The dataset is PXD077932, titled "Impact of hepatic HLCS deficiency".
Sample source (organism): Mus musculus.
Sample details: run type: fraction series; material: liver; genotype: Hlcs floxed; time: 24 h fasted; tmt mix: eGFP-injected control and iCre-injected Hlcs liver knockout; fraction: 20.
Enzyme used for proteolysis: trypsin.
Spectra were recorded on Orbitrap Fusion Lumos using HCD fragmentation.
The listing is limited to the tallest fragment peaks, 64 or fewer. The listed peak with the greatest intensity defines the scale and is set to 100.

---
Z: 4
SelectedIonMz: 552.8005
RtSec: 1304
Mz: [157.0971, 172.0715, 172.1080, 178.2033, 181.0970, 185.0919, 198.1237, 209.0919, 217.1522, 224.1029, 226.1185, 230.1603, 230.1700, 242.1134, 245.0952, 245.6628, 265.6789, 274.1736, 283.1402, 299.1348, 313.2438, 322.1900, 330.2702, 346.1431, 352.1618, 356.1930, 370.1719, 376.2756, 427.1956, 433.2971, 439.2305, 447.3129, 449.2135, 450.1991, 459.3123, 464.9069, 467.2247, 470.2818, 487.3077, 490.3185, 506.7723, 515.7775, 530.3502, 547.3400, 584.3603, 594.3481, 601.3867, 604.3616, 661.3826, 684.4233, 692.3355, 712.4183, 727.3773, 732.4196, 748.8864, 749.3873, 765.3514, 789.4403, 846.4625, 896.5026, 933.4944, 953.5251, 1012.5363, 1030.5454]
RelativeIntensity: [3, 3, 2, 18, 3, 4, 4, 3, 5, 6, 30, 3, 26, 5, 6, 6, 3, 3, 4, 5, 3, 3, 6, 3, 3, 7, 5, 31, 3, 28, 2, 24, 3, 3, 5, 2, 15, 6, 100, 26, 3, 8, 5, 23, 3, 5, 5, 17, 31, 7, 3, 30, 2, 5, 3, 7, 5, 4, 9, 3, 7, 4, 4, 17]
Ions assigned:
  157.0971 internal PS-CO
  172.0715 internal GGG
  185.0919 internal PS
  198.1237 internal PQ-CO
  217.1522 y(2)++
  224.1029 internal PSG-H2O
  226.1185 internal PQ
  230.1700 cleaved tag
  242.1134 internal PSG
  245.6628 y(3)++
  274.1736 y(4)++
  283.1402 internal GPQ
  299.1348 internal PSGG
  330.2702 a(1)+
  370.1719 internal QPSG
  376.2756 y(1)+
  427.1956 internal PSGGAG
  433.2971 y(2)+
  459.3123 a(2)+
  467.2247 internal PQPSG
  470.2818 b(2)-NH3+
  487.3077 b(2)+
  490.3185 y(3)+
  506.7723 y(11)-H2O++
  515.7775 y(11)++
  547.3400 y(4)+
  584.3603 b(3)+
  604.3616 y(5)+
  661.3826 y(6)+
  684.4233 a(4)+
  712.4183 b(4)+
  732.4196 y(7)+
  748.8864 y(16)++
  789.4403 y(8)+
  846.4625 y(9)+
  896.5026 b(6)+
  933.4944 y(10)+
  953.5251 b(7)+
  1012.5363 y(11)-H2O+
  1030.5454 y(11)+
Top hit: K[TMT6plex]EPQPSGPQPSGGAGGGGGK[TMT6plex], secure, 98%
Mods: a TMT 6/10/11-plex tag on K1 and a TMT 6/10/11-plex tag on K20; Theoretical neutral mass: 2207.1700 Da; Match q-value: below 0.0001; Protein match: Mitochondrial inner membrane m-AAA protease component AFG3L2 (Afg3l2, Q8JZQ2); Location: 97-116; Species: Mus musculus; Precursor neutral mass: 2207.173 Da; Order not shown by the fragments: K1-E2, P5-S6, P8-Q9